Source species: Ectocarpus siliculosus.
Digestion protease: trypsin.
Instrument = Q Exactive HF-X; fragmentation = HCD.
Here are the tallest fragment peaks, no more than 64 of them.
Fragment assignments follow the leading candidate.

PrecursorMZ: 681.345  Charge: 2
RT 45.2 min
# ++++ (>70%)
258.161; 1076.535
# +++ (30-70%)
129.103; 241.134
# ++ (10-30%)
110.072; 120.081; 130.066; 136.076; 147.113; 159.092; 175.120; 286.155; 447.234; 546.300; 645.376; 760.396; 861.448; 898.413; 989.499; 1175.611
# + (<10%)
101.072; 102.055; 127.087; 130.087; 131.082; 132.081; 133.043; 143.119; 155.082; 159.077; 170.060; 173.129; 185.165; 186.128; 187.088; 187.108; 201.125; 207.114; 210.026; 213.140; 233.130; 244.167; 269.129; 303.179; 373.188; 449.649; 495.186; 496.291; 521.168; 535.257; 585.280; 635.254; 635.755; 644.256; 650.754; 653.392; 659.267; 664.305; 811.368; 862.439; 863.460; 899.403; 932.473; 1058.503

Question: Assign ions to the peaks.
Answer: 175.120: y1, 303.179: y2, 447.234: y4, 546.300: y5, 645.376: y6, 760.396: y7, 861.448: y8, 932.473: y9, 989.499: y10, 1076.535: y11, 1175.611: y12, 286.155: b2, 373.188: b3, 258.161: a2, 187.108: internal VS, 101.072: Imm-Q, 159.092: Imm-W

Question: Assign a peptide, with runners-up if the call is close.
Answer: WVSGATDVVGSQR (0.99)